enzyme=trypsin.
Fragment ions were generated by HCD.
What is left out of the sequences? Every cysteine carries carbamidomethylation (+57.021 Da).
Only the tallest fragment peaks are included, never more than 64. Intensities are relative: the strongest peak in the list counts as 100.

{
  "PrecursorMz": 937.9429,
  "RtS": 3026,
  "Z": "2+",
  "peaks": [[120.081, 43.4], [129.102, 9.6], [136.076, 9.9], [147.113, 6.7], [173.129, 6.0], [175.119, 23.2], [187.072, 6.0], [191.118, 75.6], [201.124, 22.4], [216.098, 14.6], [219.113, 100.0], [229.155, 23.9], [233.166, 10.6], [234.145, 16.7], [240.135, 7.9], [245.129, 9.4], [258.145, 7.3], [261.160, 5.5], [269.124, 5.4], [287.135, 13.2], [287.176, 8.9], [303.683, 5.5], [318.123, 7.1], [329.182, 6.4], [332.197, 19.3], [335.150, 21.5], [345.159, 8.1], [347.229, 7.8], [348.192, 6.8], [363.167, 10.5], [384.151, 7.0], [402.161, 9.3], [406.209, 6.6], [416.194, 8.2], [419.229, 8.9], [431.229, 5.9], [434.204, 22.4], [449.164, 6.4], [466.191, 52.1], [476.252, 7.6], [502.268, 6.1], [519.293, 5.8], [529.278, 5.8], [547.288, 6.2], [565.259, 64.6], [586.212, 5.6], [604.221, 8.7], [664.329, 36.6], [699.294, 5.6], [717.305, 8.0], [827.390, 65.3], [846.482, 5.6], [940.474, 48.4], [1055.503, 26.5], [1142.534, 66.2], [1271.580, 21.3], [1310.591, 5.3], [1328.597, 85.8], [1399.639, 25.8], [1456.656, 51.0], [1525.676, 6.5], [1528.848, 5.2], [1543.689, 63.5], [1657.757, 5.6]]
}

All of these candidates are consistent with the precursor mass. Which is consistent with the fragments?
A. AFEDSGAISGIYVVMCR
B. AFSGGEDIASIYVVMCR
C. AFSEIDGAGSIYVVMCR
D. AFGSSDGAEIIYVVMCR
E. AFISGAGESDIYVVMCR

Option E, AFISGAGESDIYVVMCR.

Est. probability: 0.99
Marked peaks: 219.113 [b2]; 1328.597 [y11]; 191.118 [a2]; 1142.534 [y9]; 827.390 [y6]; 565.259 [y4]; 1543.689 [y14]; 466.191 [y3]; 1456.656 [y13]; 940.474 [y7]; 120.081 [immonium F]; 664.329 [y5]; 1055.503 [y8]; 1399.639 [y12]; 175.119 [y1]; 201.124 [internal-IS]; 335.150 [y2]; 1271.580 [y10]; 332.197 [b3]; 216.098 [internal-SGA]; 233.166 [internal-FI-CO]; 136.076 [immonium Y]; 419.229 [b4]; 240.135 [internal-ISG-H2O]; 476.252 [b5]; 258.145 [internal-ISG]; 318.123 [y2-NH3]; 348.192 [internal-FIS]; 1525.676 [y14-H2O]; 329.182 [internal-ISGA]; 449.164 [y3-NH3]; 547.288 [b6]; 173.129 [internal-IS-CO]; 187.072 [internal-GE]; 519.293 [a6]; 529.278 [b6-H2O]; 261.160 [internal-FI]; 1310.591 [y11-H2O]